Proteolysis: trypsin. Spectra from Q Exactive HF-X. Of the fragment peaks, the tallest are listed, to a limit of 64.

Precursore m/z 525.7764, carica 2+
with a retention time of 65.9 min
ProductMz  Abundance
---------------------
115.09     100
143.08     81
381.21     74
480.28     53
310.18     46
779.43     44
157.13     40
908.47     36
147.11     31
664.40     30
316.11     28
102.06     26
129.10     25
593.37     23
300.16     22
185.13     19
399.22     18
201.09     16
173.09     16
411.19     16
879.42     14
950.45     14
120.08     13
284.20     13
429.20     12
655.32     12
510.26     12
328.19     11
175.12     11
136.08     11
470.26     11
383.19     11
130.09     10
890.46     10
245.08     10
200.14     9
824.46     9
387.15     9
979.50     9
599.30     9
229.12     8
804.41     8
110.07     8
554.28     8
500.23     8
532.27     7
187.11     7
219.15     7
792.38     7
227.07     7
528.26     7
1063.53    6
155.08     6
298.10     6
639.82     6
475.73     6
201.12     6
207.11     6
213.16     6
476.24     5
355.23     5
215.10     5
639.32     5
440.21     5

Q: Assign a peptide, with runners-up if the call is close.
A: AAEDALVAYK, 0.99

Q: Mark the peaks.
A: 115.09 a2 | 143.08 b2 | 381.21 y3 | 480.28 y4 | 310.18 y2 | 779.43 y7 | 157.13 int(AL-28) | 908.47 y8 | 147.11 y1 | 664.40 y6 | 316.11 int(AED) | 102.06 immonium E | 129.10 y1-18 | 593.37 y5 | 300.16 int(DAL) | 185.13 int(AL) | 399.22 int(DALV) | 201.09 int(AE) | 173.09 int(AE-28) | 284.20 int(ALV) | 429.20 int(EDAL) | 136.08 immonium Y | 130.09 y1-17 | 890.46 y8-18 | 245.08 int(ED) | 387.15 b4 | 979.50 y9 | 227.07 int(ED-18) | 298.10 int(AED-18) | 213.16 int(LV) | 355.23 int(ALVA)

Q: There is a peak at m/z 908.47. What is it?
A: Peak m/z 908.47 -> y8: the last 8 residues (EDALVAYK), charge 1+.